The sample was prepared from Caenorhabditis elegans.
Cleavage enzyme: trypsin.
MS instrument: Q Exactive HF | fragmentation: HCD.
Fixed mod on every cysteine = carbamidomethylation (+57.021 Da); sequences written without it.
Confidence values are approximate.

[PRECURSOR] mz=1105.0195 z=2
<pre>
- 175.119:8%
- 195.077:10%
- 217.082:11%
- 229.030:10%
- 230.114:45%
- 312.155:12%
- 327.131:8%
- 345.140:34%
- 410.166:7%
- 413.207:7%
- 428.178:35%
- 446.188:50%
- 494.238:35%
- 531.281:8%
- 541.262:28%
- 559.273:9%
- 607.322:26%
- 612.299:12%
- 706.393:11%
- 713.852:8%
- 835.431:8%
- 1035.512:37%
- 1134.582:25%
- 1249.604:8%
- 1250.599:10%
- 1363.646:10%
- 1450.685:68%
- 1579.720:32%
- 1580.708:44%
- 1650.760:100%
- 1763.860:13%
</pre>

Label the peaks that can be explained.
1650.760 y15, 1450.685 y13, 446.188 b4, 230.114 b2, 1035.512 y9, 428.178 b4-H2O, 494.238 y4, 345.140 b3, 1579.720 y14, 541.262 b5-H2O, 607.322 y5, 1134.582 y10, 1763.860 y16, 612.299 b6-H2O, 217.082 int DT, 706.393 y6, 1363.646 y12, 1250.599 y11 iso1, 559.273 b5, 175.119 y1, 835.431 y7, 1249.604 y11, 327.131 b3-H2O

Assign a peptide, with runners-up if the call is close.
TQDTIAESNDVAEEVLSTMR (almost certain, 99%)

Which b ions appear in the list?
b2, b3, b4 and b5.

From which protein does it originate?
ABC-type antigen peptide transporter (haf-4, Q9TZD9), residues 351 to 370.